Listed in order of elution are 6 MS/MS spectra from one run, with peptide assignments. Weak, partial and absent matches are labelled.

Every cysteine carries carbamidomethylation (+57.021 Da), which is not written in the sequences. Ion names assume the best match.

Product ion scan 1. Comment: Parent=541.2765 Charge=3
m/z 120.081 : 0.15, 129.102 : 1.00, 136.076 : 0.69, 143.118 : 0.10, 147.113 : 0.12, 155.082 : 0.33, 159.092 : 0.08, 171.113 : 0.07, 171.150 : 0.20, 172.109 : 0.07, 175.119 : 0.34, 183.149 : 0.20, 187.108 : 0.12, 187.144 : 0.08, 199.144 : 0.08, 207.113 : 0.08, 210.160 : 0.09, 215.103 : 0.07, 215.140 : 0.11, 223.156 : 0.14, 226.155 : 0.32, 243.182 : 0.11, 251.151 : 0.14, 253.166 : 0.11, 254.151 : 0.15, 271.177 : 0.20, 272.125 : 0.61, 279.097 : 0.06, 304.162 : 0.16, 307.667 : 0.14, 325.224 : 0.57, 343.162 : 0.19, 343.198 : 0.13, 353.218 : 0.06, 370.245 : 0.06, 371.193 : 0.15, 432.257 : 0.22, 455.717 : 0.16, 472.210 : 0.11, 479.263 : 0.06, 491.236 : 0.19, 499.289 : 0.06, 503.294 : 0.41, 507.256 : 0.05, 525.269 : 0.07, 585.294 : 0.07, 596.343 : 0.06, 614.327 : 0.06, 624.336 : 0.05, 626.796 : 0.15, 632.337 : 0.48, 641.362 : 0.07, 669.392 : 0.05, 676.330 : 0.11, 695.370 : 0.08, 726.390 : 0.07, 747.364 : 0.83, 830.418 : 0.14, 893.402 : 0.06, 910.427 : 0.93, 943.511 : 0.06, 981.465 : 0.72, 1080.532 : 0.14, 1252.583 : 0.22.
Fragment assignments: 175.119 (y1); 304.162 (y2); 432.257 (y3); 503.294 (y4); 632.337 (y5); 747.364 (y6); 910.427 (y7); 455.717 (y7²⁺); 981.465 (y8); 491.236 (y8²⁺); 1080.532 (y9); 1252.583 (y11); 626.796 (y11²⁺); 676.330 (y12²⁺); 172.109 (b1); 271.177 (b2); 370.245 (b3); 641.362 (b6); 614.327 (y5-H2O); 307.667 (y5-H2O²⁺); 893.402 (y7-NH3); 253.166 (b2-H2O); 254.151 (b2-NH3); 353.218 (b3-NH3); 525.269 (b5-NH3); 624.336 (b6-NH3); 695.370 (b7-NH3); 243.182 (a2); 143.118 (internal-VA-CO); 171.113 (internal-VA); 171.150 (internal-VV-CO); 187.108 (internal-DV-CO); 199.144 (internal-VV); 215.103 (internal-DV); 272.125 (internal-VGD); 279.097 (internal-YD); 343.162 (internal-GDVA); 371.193 (internal-VVGD); 136.076 (imm(Y))
Ranking:
1. [Carbamyl]-KVVGDVAYDEAKER (confidence 99%)
Modifications: carbamylation on the N-terminus; Explained intensity: 67%

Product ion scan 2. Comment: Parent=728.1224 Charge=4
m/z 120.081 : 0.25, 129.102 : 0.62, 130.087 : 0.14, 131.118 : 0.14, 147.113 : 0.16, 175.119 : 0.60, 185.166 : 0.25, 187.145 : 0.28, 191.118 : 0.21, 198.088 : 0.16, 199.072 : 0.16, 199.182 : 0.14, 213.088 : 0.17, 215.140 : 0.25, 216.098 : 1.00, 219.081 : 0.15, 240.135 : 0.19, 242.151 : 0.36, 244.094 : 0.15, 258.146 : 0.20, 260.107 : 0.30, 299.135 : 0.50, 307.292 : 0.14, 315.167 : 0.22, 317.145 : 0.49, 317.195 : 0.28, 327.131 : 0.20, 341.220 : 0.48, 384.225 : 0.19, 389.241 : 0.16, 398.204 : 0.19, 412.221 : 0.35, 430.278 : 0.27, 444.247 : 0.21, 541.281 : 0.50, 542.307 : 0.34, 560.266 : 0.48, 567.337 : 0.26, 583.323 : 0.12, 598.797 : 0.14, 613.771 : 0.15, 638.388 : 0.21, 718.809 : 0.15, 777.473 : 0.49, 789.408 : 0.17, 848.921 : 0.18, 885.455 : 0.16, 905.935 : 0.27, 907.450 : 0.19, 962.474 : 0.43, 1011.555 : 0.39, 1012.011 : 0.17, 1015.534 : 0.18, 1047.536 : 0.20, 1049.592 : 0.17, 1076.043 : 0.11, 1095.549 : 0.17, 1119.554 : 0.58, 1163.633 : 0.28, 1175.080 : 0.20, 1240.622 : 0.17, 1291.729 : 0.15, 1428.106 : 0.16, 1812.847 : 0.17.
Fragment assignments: 175.119 (y1); 317.195 (y3); 430.278 (y4); 567.337 (y5); 777.473 (y7); 389.241 (y7²⁺); 1049.592 (y10); 1163.633 (y11); 1291.729 (y12); 905.935 (y16²⁺); 962.474 (y17²⁺); 1012.011 (y18²⁺); 1047.536 (y19²⁺); 1076.043 (y20²⁺); 1119.554 (y21²⁺); 216.098 (b2); 317.145 (b3); 1175.080 (y22-NH3²⁺); 198.088 (b2-H2O); 199.072 (b2-NH3); 299.135 (b3-H2O); 412.221 (b4-H2O); 187.145 (internal-TI-CO); 215.140 (internal-TI); 242.151 (internal-IQ); 315.167 (internal-SGAV); 341.220 (internal-GAVI)
Ranking:
1. SQTIIQSGAVIDCEDKNGNTPLHIAAR at M+1 (confidence 90%)
Modifications: only the fixed ones; Explained intensity: 53%

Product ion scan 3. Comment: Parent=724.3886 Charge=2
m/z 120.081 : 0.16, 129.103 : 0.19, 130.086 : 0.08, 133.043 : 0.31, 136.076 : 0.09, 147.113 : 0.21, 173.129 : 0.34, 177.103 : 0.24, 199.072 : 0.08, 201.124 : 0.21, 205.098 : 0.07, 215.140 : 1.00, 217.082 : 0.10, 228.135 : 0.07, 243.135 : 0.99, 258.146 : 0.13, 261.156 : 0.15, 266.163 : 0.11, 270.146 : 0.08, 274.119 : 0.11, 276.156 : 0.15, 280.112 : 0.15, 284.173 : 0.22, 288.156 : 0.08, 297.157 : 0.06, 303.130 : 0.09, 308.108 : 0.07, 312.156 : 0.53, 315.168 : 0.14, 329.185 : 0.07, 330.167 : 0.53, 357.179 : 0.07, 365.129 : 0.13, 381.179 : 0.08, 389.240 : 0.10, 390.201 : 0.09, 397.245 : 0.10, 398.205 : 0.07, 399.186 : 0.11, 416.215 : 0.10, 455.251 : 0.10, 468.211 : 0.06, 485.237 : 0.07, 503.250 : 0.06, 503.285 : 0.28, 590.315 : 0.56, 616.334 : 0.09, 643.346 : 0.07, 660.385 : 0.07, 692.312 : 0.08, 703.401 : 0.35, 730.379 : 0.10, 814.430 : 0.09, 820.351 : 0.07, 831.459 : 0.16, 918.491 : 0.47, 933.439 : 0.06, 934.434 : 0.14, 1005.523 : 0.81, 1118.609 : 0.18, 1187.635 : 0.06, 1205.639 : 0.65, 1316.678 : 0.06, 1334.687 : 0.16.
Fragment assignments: 147.113 (y1); 276.156 (y2); 389.240 (y3); 503.285 (y4); 590.315 (y5); 703.401 (y6); 831.459 (y7); 918.491 (y8); 1005.523 (y9); 1118.609 (y10); 1205.639 (y11); 1334.687 (y12); 243.135 (b2); 330.167 (b3); 129.103 (y1-H2O); 130.086 (y1-NH3); 258.146 (y2-H2O); 814.430 (y7-NH3); 1187.635 (y11-H2O); 1316.678 (y12-H2O); 312.156 (b3-H2O); 215.140 (a2); 173.129 (internal-SL-CO); 199.072 (internal-ES-H2O); 201.124 (internal-SL); 217.082 (internal-ES); 228.135 (internal-NL); 270.146 (internal-SLS-H2O); 288.156 (internal-SLS); 297.157 (internal-LSN-H2O); 303.130 (internal-SSQ); 315.168 (internal-LSN); 329.185 (internal-SQL); 357.179 (internal-NLQ[Deamidated]); 416.215 (internal-LSSQ)
Ranking:
1. IESLSSQLSNLQ[Deamidated]K (confidence 99%)
Modifications: deamidation on Q12; Explained intensity: 74%

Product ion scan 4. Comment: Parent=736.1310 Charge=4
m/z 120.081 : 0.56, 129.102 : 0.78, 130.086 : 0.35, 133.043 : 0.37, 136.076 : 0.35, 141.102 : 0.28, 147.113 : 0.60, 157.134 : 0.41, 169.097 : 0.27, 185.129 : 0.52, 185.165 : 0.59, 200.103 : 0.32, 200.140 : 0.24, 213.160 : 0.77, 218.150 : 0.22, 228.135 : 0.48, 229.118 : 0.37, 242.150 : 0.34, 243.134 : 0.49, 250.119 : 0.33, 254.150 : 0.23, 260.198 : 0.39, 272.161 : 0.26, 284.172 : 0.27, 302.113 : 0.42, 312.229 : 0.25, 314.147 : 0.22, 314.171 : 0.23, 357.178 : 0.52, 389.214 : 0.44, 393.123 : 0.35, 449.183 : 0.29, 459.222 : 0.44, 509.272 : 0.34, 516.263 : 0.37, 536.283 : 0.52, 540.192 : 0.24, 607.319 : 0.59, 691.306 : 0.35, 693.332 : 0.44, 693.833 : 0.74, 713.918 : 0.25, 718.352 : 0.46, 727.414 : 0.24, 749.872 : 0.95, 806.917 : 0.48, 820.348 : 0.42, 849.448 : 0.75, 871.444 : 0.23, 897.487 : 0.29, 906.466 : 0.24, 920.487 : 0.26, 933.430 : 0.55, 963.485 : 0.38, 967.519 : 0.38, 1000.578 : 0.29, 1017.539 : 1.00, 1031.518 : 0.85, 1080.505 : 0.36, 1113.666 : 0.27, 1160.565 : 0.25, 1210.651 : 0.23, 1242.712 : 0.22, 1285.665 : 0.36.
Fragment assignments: 147.113 (y1); 218.150 (y2); 389.214 (y4); 536.283 (y5); 607.319 (y6); 849.448 (y8); 920.487 (y9); 1017.539 (y10); 509.272 (y10²⁺); 1285.665 (y25²⁺); 459.222 (b4); 693.332 (b13²⁺); 749.872 (b14²⁺); 129.102 (y1-H2O); 130.086 (y1-NH3); 200.140 (y2-H2O); 718.352 (y7-H2O); 254.150 (internal-GTL-H2O); 272.161 (internal-GTL); 314.147 (internal-QAN); 314.171 (internal-ALE); 120.081 (imm(F)); 693.833 (b13²⁺ M+1)
Ranking:
1. KDQSPGKGTLEDQ[Deamidated]IIQANPALEAFGNAK (confidence 80%)
2. KDQ[Deamidated]SPGKGTLEDQIIQANPALEAFGNAK (confidence 5%)
Localization is not certain.

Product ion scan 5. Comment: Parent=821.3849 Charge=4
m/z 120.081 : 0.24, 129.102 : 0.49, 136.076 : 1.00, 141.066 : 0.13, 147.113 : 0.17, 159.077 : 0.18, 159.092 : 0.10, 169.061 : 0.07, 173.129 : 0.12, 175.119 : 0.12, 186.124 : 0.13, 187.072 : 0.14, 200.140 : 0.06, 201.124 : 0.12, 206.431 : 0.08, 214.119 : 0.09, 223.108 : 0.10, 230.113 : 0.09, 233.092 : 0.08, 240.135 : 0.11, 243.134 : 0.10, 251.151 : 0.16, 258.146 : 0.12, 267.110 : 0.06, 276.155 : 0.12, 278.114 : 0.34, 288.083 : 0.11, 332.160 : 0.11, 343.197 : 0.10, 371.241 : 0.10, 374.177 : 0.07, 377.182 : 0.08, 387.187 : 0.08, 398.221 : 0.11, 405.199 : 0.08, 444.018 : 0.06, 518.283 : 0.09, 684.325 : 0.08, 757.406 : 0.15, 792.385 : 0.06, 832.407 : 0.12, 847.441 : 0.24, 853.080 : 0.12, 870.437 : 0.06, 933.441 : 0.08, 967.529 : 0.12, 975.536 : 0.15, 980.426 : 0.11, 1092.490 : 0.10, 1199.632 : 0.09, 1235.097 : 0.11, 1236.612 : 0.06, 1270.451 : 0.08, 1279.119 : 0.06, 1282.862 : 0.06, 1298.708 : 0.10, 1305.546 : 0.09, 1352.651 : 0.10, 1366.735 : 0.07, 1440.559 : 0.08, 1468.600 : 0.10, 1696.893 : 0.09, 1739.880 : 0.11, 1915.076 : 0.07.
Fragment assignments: 147.113 (y1); 276.155 (y2); 405.199 (y3); 518.283 (y4); 847.441 (y7); 975.536 (y8); 1739.880 (y14); 870.437 (y14²⁺); 1235.097 (y20²⁺); 187.072 (b2); 129.102 (y1-H2O); 258.146 (y2-H2O); 387.187 (y3-H2O); 169.061 (b2-H2O); 159.077 (a2); 377.182 (internal-YNV); 120.081 (imm(F)); 136.076 (imm(Y))
Ranking:
1. GEYNVYSTFQSHEPEFDYLKSLEIEEK at M+1 (confidence 85%)
2. none of these (confidence 15%)
Modifications: none; Explained intensity: 43%

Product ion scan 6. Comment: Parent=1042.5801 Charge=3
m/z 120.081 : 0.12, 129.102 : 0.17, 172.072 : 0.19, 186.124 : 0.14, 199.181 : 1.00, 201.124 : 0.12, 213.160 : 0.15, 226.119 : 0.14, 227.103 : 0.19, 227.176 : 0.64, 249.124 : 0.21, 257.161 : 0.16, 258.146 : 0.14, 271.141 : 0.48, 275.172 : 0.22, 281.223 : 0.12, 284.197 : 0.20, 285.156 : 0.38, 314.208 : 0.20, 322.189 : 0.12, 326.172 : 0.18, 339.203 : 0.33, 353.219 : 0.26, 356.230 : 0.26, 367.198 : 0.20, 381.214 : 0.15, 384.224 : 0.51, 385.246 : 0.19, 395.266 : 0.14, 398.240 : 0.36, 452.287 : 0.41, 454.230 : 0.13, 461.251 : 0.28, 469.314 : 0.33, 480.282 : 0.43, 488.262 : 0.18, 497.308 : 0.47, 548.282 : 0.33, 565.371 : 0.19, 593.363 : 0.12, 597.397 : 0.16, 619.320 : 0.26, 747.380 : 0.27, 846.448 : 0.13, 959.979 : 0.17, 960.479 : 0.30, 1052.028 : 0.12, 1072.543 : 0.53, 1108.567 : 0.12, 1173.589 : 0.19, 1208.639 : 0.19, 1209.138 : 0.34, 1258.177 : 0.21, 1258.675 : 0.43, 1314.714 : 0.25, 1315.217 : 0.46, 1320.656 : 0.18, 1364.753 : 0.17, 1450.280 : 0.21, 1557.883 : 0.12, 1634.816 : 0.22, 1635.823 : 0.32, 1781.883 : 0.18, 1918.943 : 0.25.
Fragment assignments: 275.172 (y2); 461.251 (y3); 548.282 (y4); 619.320 (y5); 747.380 (y6); 846.448 (y7); 1072.543 (y9); 1173.589 (y10); 1320.656 (y11); 1634.816 (y14); 1781.883 (y15); 1918.943 (y16); 959.979 (y16²⁺); 1052.028 (y18²⁺); 1208.639 (y21²⁺); 1258.177 (y22²⁺); 1314.714 (y23²⁺); 227.176 (b2); 284.197 (b3); 398.240 (b4); 497.308 (b5); 129.102 (y1-H2O); 257.161 (y2-H2O); 258.146 (y2-NH3); 381.214 (b4-NH3); 480.282 (b5-NH3); 593.363 (b6-NH3); 199.181 (a2); 469.314 (a5); 172.072 (internal-GN); 186.124 (internal-GK); 201.124 (internal-VT); 213.160 (internal-VL); 227.103 (internal-PE); 249.124 (internal-FT); 271.141 (internal-GNV); 285.156 (internal-LGN); 314.208 (internal-LVT); 322.189 (internal-AIH); 326.172 (internal-PEV); 384.224 (internal-LGNV); 385.246 (internal-TVLA); 454.230 (internal-PEVQ); 120.081 (imm(F)); 960.479 (y16²⁺ M+1); 1209.138 (y21²⁺ M+1); 1258.675 (y22²⁺ M+1); 1315.217 (y23²⁺ M+1); 1635.823 (y14 M+1)
Ranking:
1. LLGNVLVTVLAIHFGKEFTPEVQASWQK at M+1 (confidence 90%)
Modifications: none; Explained intensity: 82%

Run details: The sample is from Homo sapiens. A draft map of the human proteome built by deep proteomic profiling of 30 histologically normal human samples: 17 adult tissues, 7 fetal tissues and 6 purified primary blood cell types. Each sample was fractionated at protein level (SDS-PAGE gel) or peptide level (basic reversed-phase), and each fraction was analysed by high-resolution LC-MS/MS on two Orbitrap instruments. Enzyme used for proteolysis: trypsin. The method of fragmentation was HCD.